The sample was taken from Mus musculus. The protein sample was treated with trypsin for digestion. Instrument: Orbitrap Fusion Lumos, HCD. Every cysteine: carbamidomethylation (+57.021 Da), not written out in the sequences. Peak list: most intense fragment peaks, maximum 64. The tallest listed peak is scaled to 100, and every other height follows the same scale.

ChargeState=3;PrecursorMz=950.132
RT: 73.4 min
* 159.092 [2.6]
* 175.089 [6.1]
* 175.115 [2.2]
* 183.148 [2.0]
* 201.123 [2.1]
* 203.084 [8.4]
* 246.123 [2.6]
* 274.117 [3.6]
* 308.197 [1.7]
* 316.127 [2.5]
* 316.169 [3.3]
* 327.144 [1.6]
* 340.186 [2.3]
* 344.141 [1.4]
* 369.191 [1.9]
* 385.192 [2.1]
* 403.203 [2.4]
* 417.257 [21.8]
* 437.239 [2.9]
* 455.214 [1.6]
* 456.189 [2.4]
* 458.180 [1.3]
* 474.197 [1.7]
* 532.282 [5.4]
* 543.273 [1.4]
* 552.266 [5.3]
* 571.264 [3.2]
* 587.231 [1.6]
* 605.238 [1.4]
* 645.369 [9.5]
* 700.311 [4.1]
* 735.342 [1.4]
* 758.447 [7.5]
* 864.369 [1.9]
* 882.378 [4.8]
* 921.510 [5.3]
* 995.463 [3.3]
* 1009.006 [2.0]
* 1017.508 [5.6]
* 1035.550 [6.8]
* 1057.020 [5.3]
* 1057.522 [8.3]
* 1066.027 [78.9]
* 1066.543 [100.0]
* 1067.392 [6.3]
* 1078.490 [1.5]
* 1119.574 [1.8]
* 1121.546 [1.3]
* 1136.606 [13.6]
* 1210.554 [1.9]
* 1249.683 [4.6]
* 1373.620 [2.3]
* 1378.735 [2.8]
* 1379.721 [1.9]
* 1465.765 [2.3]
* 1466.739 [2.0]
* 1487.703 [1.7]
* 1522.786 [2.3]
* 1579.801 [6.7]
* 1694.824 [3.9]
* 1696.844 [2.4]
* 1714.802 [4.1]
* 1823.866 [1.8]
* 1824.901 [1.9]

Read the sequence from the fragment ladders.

The precursor is at m/z 950.132, its charge is 3+, and its neutral mass is 2847.374 Da.

The y-ion series, read from the C-terminus, with a start of 19.018 (water plus a proton):
y(n) 417.257: +398.239 = a gap, not read here
y(n) 532.282: +115.025 = D
y(n) 645.369: +113.087 = L/I
y(n) 758.447: +113.078 = L/I
y(n) 921.510: +163.063 = Y
y(n) 1035.550: +114.040 = N
y(n) 1136.606: +101.056 = T
y(n) 1249.683: +113.077 = L/I
y(n) 1378.735: +129.052 = E
y(n) 1465.765: +87.030 = S
y(n) 1522.786: +57.021 = G
y(n) 1579.801: +57.015 = G
y(n) 1694.824: +115.023 = D
y(n) 1823.866: +129.042 = E
Subtracting the last y ion from MH+: 1024.52 = a gap, not read here

b series, reading in from the N-terminus, initial value a proton (1.007):
b2 203.084: +202.077 = a gap consistent with A + M, or D + S, or T + T
b3 316.169: +113.085 = L/I
b4 403.203: +87.034 = S

The complement of y 1823.866 lies 622.32 from b 403.203: a gap, not read here

Partial sequence: <202.077>LS<622.32>EDGGSELTNYLLD<398.239>. L stands for leucine or isoleucine, which have the same mass.

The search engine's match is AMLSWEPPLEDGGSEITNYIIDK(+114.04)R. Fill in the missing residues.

202.077 Da is AM, whose residues add up to 202.078.
622.32 Da is WEPPL, whose residues add up to 622.311.
398.239 Da is K(+114.04)R, whose residues add up to 398.239.
Calculated mass 2847.375 Da; observed 2847.374 Da.

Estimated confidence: 99%
Identified fragments: y2 at 417.257 | y3 at 532.282 | y4 at 645.369 | y5 at 758.447 | y6 at 921.510 | y7 at 1035.550 | y8 at 1136.606 | y9 at 1249.683 | y10 at 1378.735 | y11 at 1465.765 | y12 at 1522.786 | y13 at 1579.801 | y14 at 1694.824 | y15 at 1823.866 | y17^2 at 1017.508 | y18^2 at 1066.027 | b2 at 203.084 | b3 at 316.169 | b4 at 403.203 | y8-NH3 at 1119.574 | y17-NH3^2 at 1009.006 | y18-H2O^2 at 1057.020 | y18-NH3^2 at 1057.522 | y19-H2O^2 at 1121.546 | b4-H2O at 385.192 | b5-H2O at 571.264 | b6-H2O at 700.311 | a2 at 175.089 | internal-LS at 201.123 | internal-SW-CO at 246.123 | internal-SW at 274.117 | internal-PPL at 308.197 | internal-WE at 316.127 | internal-PLE at 340.186 | internal-EPPL at 437.239 | internal-PLED at 455.214 | internal-PPLED at 552.266 | immonium W at 159.092